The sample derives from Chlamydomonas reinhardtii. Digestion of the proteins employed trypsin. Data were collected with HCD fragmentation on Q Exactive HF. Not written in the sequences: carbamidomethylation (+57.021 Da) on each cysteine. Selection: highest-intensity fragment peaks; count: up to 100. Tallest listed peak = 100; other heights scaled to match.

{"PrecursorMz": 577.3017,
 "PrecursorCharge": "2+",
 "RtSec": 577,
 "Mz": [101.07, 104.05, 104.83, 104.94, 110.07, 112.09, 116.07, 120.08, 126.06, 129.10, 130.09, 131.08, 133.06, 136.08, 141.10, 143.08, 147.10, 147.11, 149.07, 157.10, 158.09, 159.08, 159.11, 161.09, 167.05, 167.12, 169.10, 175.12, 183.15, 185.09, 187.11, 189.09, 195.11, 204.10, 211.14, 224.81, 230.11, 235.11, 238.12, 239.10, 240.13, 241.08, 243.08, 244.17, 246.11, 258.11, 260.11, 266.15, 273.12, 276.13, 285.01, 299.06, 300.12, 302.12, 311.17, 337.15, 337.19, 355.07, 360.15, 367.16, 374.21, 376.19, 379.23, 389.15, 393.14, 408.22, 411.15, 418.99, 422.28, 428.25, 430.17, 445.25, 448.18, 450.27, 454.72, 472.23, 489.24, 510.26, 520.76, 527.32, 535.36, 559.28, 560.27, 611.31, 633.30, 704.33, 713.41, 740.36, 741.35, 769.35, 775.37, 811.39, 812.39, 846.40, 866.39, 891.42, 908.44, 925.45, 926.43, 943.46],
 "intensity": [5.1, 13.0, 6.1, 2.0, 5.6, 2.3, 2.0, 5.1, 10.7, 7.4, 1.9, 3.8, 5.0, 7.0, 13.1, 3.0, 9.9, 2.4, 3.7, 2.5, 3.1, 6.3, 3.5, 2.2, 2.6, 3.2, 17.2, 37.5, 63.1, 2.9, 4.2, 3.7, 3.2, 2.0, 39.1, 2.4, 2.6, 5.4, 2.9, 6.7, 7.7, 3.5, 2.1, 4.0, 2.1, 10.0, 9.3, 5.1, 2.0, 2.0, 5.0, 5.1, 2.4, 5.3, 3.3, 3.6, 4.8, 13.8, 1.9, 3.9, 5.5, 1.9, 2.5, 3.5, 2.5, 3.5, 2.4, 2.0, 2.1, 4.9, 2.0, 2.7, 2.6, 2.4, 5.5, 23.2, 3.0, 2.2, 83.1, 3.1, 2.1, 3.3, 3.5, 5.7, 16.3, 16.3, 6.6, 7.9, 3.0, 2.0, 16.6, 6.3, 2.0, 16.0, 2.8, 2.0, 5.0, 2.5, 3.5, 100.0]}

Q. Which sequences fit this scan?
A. LPPAAAGSAQDR
Assignment confidence: 99%

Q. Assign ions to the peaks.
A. imm. Q = 101.07, imm. R-NH3 = 112.09, internal SA-CO = 131.08, internal PA-CO = 141.10, internal AA = 143.08, y1-NH3 = 158.09, internal SA = 159.08, internal PP-CO = 167.12, internal PA = 169.10, y1 = 175.12, a2 = 183.15, internal PP = 195.11, b2 = 211.14, internal PAA = 240.13, internal PPA = 266.15, y2-NH3 = 273.12, internal PAAA = 311.17, internal PPAA = 337.19, b4 = 379.23, internal PPAAA = 408.22, a5 = 422.28, b5 = 450.27, y10++ = 472.23, y4 = 489.24, y11++ = 520.76, y6 = 633.30, y7 = 704.33, y8 = 775.37, y9 = 846.40, y10-H2O = 925.45, y10-NH3 = 926.43, y10 = 943.46

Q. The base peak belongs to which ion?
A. m/z 943.46 corresponds to y10, i.e. the last 10 residues (PAAAGSAQDR), charge 1+.

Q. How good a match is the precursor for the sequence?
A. The m/z should be 577.3016 in theory, so the error is +0.1 ppm.